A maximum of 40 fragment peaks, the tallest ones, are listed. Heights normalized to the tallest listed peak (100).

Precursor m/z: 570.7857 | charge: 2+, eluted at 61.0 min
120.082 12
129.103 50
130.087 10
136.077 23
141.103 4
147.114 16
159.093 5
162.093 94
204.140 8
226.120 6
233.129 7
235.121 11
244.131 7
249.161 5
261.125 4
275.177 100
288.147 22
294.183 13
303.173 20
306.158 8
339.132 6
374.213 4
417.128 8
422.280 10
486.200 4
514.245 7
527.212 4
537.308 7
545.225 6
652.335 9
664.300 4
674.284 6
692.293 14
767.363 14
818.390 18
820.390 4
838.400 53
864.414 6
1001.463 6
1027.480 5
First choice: none found
Observed mass: 1139.557 Da

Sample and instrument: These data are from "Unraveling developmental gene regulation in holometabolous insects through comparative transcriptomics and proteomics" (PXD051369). This sample is of Bombyx mori origin. Recorded for this sample: material: whole animal; time: egg, freshly laid (white); stage: egg. The protease here was trypsin. Fragmentation was carried out by HCD, with Orbitrap Exploris 480 as the instrument.